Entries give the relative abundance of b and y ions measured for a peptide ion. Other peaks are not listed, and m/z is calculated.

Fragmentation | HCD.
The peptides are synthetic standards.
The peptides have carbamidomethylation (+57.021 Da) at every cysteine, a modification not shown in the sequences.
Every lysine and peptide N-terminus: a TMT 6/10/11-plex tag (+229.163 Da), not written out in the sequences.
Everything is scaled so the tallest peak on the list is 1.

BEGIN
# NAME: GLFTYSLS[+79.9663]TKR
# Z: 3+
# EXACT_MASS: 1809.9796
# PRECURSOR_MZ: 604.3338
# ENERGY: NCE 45
Mass | Abundance | Annotation
175.119 | 0.980 | y1
266.692 | 0.100 | y2^2
287.192 | 0.570 | b1
317.216 | 0.150 | y3^2
400.276 | 0.990 | b2
547.344 | 1.000 | b3
648.392 | 0.840 | b4
811.455 | 0.200 | b5
898.487 | 0.120 | b6
END

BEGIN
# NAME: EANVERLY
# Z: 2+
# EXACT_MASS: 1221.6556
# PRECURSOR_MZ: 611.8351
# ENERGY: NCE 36
Mass | Abundance | Annotation
182.081 | 0.200 | y1
295.165 | 0.120 | y2
359.213 | 0.360 | b1
430.250 | 0.160 | b2
451.266 | 0.420 | y3
464.756 | 1.000 | b6^2
521.298 | 0.180 | b7^2
544.293 | 0.890 | b3
580.309 | 0.110 | y4
643.361 | 0.810 | b4
679.377 | 0.090 | y5
772.404 | 0.720 | b5
793.420 | 0.190 | y6
864.457 | 0.680 | y7
END

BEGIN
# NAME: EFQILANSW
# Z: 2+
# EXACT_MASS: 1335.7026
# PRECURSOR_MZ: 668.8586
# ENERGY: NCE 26
Mass | Abundance | Annotation
205.097 | 0.250 | y1
292.129 | 0.380 | y2
359.213 | 0.030 | b1
406.172 | 0.080 | y3
477.209 | 0.040 | y4
506.281 | 0.040 | b2
590.293 | 0.040 | y5
634.340 | 0.370 | b3
747.424 | 1.000 | b4
860.508 | 0.850 | b5
931.545 | 0.810 | b6
1045.588 | 0.430 | b7
1132.620 | 0.190 | b8
END

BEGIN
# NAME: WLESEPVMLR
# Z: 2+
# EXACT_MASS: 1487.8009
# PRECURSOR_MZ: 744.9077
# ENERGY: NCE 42
Mass | Abundance | Annotation
175.119 | 1.000 | y1
288.203 | 0.250 | y2
416.250 | 0.600 | b1
529.334 | 0.310 | b2
615.365 | 0.860 | y5
658.376 | 0.490 | b3
745.408 | 0.620 | b4
831.439 | 0.350 | y7
874.451 | 0.840 | b5
960.482 | 0.190 | y8
971.504 | 0.140 | b6
1073.566 | 0.250 | y9
END

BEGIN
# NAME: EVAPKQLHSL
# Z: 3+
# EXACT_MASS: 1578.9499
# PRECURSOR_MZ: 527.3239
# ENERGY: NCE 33
Mass | Abundance | Annotation
110.071 | 0.310 | H immonium
132.102 | 0.010 | y1
219.134 | 0.060 | y2
356.193 | 0.140 | y3
359.213 | 0.020 | b1
458.281 | 0.050 | b2
469.277 | 0.020 | y4
492.318 | 0.210 | b5^2
526.327 | 0.030 | y7^2
529.318 | 0.100 | b3
556.347 | 0.560 | b6^2
612.889 | 1.000 | b7^2
681.419 | 0.090 | b8^2
END

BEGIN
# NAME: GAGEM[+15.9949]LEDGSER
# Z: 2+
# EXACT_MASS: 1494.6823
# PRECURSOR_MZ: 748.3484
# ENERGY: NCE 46
Mass | Abundance | Annotation
175.119 | 0.510 | y1
287.192 | 0.170 | b1
304.162 | 0.070 | y2
358.229 | 0.130 | b2
391.194 | 0.030 | y3
415.250 | 0.160 | b3
448.215 | 1.000 | y4
544.293 | 0.430 | b4
563.242 | 0.120 | y5
691.328 | 0.040 | b5
692.285 | 0.030 | y6
805.369 | 0.050 | y7
END